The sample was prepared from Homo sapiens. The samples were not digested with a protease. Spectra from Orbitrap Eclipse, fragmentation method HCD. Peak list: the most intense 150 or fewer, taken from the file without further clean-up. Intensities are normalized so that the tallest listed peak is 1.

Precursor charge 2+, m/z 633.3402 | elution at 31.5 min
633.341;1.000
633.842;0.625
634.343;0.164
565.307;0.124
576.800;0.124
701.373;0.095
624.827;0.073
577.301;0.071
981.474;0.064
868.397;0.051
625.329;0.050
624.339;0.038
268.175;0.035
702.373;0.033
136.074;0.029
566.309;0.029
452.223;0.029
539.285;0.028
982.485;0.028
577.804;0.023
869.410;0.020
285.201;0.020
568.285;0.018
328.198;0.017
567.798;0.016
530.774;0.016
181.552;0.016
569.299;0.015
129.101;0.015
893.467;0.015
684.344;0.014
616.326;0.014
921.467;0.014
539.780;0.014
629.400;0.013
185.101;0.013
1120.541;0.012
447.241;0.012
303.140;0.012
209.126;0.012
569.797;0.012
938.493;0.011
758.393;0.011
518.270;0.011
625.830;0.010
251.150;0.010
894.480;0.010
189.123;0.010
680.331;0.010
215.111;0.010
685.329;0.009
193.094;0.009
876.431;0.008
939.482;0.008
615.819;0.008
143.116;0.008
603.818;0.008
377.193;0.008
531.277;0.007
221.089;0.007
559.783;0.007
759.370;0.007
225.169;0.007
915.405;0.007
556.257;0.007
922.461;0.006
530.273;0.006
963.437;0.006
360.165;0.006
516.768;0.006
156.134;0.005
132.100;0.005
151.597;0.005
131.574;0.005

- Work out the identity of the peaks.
  y1 = 132.100, y2 = 189.123, y5 = 565.307, y6 = 680.331, y8 = 868.397, y9 = 981.474, y10++ = 569.299, b2 = 285.201, b6 = 701.373, b7 = 758.393, b8 = 921.467, b9++ = 539.285, b10++ = 567.798, y3-NH3 = 328.198, y10-NH3 = 1120.541, b2-NH3 = 268.175, b6-NH3 = 684.344, b8-H2O++ = 452.223, b9-H2O++ = 530.273, b9-NH3++ = 530.774, a8 = 893.467, parent-H2O++ = 624.339, parent-NH3++ = 624.827, parent++ = 633.341, int GYR = 377.193, Y immonium = 136.074, b9-NH3++ isotope = 531.277, y5 isotope = 566.309, y10++ isotope = 569.797, parent-NH3++ isotope = 625.329, parent-NH3++ 2nd isotope = 625.830, parent++ isotope = 633.842, parent++ 2nd isotope = 634.343, b6 isotope = 702.373, y9 isotope = 982.485

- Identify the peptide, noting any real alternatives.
  KRLGMDGYRGI
Posterior probability: 99%
Other contenders: none in contention